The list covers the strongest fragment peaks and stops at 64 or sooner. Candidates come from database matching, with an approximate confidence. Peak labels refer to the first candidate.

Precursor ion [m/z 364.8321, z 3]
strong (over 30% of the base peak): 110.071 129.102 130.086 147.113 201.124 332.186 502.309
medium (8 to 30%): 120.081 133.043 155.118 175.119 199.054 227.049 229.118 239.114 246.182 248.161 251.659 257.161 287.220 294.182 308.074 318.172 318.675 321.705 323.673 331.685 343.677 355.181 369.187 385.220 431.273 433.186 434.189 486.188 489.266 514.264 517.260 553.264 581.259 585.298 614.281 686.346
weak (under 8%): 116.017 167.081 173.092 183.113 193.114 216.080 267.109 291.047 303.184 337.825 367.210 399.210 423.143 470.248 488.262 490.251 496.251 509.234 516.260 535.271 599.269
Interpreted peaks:
147.113: y1 +K
248.161: y2 +T
385.220: y3 +H
193.114: y3^2
514.264: y4 +E
585.298: y5 +A
686.346: y6 +T
343.677: y6^2
308.074: b2 +C(cam)M(ox)
129.102: y1-H2O
130.086: y1-NH3
367.210: y3-H2O
496.251: y4-H2O
133.043: a1
110.071: H immonium
Candidate: C(cam)M(ox)VTAEHTK, probability 99%
Monoisotopic mass: 1091.4740 Da
Precursor error: +0.5 ppm
Explained intensity: 34%
Neutral mass: 1091.474 Da
Order not fixed by the main ion series: C1-M2

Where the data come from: For digestion, trypsin was used. Recorded with HCD fragmentation (instrument: Orbitrap Exploris 480).